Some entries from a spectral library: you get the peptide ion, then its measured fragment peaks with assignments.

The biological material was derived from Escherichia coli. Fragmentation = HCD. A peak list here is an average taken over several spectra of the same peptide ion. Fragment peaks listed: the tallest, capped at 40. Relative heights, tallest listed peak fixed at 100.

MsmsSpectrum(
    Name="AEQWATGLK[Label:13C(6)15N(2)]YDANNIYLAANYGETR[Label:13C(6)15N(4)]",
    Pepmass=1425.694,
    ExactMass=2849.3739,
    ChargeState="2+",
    mz_values=np.array([90.095, 101.071, 110.071, 120.081, 129.102, 130.065, 136.075, 137.116, 155.081, 159.091, 169.133, 173.092, 175.118, 185.127, 197.128, 201.087, 212.102, 240.097, 243.133, 258.108, 286.174, 287.149, 300.154, 313.196, 315.144, 329.145, 385.243, 413.238, 472.237, 476.258, 515.223, 586.260, 635.301, 672.379, 749.343, 820.380, 891.417, 1004.501, 1167.564, 1579.770]),
    intensity_values=np.array([61, 97, 27, 22, 26, 18, 48, 100, 17, 43, 20, 37, 17, 56, 28, 58, 21, 18, 21, 27, 61, 18, 30, 20, 18, 96, 19, 19, 24, 33, 28, 18, 28, 97, 29, 45, 59, 37, 51, 22]),
    ion=["", "Q immonium", "", "", "", "", "Y immonium", "", "", "W immonium", "", "a2+", "", "y1+", "", "b2+", "", "internal-EQ-H2O", "", "internal-EQ", "y2+", "internal-QW-CO", "", "", "internal-QW", "b3+", "", "", "y4+", "", "b4+", "b5+", "y5+", "", "y6+", "y7+", "y8+", "y9+", "y10+", "y14+"]
)
Reliability: high